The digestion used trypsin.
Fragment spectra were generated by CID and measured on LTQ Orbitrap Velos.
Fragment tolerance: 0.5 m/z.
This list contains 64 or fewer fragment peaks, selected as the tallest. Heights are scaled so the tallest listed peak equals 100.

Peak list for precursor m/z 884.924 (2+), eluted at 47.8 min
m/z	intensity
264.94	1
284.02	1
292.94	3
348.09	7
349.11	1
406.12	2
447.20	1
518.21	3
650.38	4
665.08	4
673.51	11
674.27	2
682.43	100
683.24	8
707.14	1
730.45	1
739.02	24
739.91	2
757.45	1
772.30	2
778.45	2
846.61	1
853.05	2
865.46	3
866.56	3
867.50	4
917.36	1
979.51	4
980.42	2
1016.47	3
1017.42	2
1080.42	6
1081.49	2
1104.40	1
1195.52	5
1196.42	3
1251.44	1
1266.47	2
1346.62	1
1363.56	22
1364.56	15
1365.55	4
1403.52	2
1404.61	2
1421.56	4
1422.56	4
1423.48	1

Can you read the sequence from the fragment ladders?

A neutral mass of 1767.833 Da follows from the precursor at m/z 884.924 with charge 2+.

We read the y series from the C-terminus, starting from water plus a proton (19.018):
y? 348.09: +329.07 = a stretch of undetermined residues
y? 447.20: +99.11 = V
y? 518.21: +71.01 = A
y? 778.45: +260.24 = a gap that fits E + M, or F + L/I, or L/I + M(+15.99), or P + Y (order open)
y? 865.46: +87.01 = S
y? 979.51: +114.05 = N
y? 1080.42: +100.91 = T
y? 1195.52: +115.10 = D
y? 1266.47: +70.95 = A
y? 1363.56: +97.09 = P
Remaining mass between the last y ion and MH+: 405.28 = a stretch of undetermined residues

b ladder, read from the N-terminal end, beginning with a proton (1.007):
b2 292.94: +291.93 = a gap that fits E + Y (order open)
b3 406.12: +113.18 = L/I
b? 1104.40: +698.28 = a stretch of undetermined residues
b? 1251.44: +147.04 = a mass that would fit F, or M(+15.99)
b? 1421.56: +170.12 = a gap that fits A + V, or G + L/I (order open)
Remaining mass between the last b ion and MH+ - H2O: 329.27 = a stretch of undetermined residues

Between the cleavages of b 1104.40 and y 778.45, by the precursor mass: 113.00 = L/I

Combined: {291.93}LPADTNSL{147.04}AV{329.07}. These steps give only the mass of each gap. Read L as L or I.

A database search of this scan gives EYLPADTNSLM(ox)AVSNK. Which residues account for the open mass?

291.93: EY, 292.106 by calculation
147.04: M(ox), 147.035 by calculation
329.07: SNK, 329.170 by calculation
Calculated mass 1767.835 Da; observed 1767.833 Da.

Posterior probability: 0.99
Peak labels: {"b2": 292.94, "y3": 348.09, "b3": 406.12, "y4": 447.20, "y5": 518.21, "y13-H2O++": 673.51, "y13++": 682.43, "y14++": 739.02, "b7-H2O": 772.30, "y7": 778.45, "y8": 865.46, "y9": 979.51, "y9 13C": 980.42, "y10": 1080.42, "y10 13C": 1081.49, "b10": 1104.40, "y11": 1195.52, "y11 13C": 1196.42, "b11": 1251.44, "y12": 1266.47, "y13": 1363.56, "y13 13C": 1364.56, "b13-H2O": 1403.52, "b13-NH3": 1404.61, "b13": 1421.56, "b13 13C": 1422.56}